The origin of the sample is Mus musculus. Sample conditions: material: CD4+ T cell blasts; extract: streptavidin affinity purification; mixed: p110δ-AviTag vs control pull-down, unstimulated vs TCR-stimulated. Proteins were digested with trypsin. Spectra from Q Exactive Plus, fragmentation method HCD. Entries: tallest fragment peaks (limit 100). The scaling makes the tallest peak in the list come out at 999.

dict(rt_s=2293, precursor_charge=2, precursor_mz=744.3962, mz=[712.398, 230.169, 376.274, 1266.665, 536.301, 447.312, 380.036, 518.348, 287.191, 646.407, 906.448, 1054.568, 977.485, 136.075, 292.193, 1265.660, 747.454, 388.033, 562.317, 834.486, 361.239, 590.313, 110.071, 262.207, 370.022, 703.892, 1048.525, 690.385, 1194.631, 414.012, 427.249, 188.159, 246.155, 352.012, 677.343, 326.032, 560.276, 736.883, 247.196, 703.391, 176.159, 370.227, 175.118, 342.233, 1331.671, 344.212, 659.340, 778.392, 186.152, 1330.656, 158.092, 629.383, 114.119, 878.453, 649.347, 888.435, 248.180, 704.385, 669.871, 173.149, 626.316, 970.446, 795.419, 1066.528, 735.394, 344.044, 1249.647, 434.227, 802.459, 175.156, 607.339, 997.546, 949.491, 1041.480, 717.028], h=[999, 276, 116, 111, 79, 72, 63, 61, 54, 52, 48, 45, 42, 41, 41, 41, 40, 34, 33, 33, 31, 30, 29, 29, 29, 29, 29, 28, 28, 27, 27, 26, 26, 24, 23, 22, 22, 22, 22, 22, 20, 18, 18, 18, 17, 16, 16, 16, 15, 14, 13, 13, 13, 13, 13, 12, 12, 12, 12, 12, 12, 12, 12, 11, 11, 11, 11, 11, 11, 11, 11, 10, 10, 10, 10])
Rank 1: (tmt)-GM(ox)GYSTQAAK(tmt)
Reliability: confident
Matched intensity: 64%; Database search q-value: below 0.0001; Organism: Mus musculus
Peak labels: 376.27 y1 | 447.31 y2 | 518.35 y3 | 646.41 y4 | 747.45 y5 | 834.49 y6 | 997.55 y7 | 1054.57 y8 | 287.19 b1 | 434.23 b2 | 970.45 b7 | 1041.48 b8 | 629.38 y4-17 | 370.23 b2-64 | 427.25 b3-64 | 590.31 b4-64 | 677.34 b5-64 | 778.39 b6-64 | 906.45 b7-64 | 977.49 b8-64 | 1048.53 b9-64 | 712.40 parent-64^2 | 735.39 parent-18^2 | 136.08 Imm-Y | 230.17 whole tag